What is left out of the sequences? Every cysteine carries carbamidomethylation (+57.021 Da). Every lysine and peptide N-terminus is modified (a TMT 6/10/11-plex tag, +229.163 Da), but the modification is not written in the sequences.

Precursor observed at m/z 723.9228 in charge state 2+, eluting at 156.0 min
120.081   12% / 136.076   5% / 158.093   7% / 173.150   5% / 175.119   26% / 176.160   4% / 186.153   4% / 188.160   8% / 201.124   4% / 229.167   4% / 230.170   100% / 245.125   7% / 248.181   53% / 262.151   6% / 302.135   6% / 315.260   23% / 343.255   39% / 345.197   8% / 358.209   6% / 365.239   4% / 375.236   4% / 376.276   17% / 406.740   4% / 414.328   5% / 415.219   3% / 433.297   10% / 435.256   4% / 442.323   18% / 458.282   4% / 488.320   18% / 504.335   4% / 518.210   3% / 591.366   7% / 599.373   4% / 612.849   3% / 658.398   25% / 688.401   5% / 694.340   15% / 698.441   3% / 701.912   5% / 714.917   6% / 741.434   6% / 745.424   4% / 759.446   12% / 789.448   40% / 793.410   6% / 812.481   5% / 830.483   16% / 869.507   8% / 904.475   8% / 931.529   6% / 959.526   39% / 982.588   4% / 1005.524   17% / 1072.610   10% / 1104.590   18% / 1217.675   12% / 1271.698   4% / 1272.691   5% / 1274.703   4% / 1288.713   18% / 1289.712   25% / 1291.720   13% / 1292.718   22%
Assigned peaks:
ion	m/z
y1+ +R	175.119
y2+ +S	262.151
y3+ +L	375.236
y4+ +I	488.320
y6+ +AE	688.401
y7+ +T	789.448
y8+ +D	904.475
y9+ +T	1005.524
y10+ +V	1104.590
b1+ +L	343.255
b2+ +V	442.323
b4+ +TD	658.398
b5+ +T	759.446
b6+ +A	830.483
b7+ +E	959.526
b8+ +I	1072.610
y1-NH3+	158.093
y2-NH3+	245.125
y3-NH3+	358.209
b5-H2O+	741.434
a1+	315.260
a2+	414.328
a7+	931.529
parent-H2O++	714.917
VT internal	201.124
TAE internal	302.135
TAEI internal	415.219
whole tag	230.170
Interpretation: LVTDTAEILSR
Match confidence: 99%
Mods: only the fixed ones; Molecular formula: C60[13C]4H112N15[15N]O21; Calculated mass: 1445.8292 Da; Error: +1.2 ppm; Matched intensity: 60%; Cleavages seen: 10 of 10; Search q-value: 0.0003; Protein match: Zinc fingers and homeoboxes protein 2 (ZHX2, Q9Y6X8); Protein's organism: Homo sapiens; Neutral mass: 1445.831 Da

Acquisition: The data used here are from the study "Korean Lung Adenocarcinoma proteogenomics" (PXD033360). The specimen is from Homo sapiens. The sample: material: lung tissue; clinical group: never-smoker lung adenocarcinoma without EGFR or ALK alteration; extract: tryptic peptides, high-pH reversed-phase fraction, global proteome; fraction: 20. Proteolysis: trypsin. Spectra were recorded on Q Exactive using HCD fragmentation.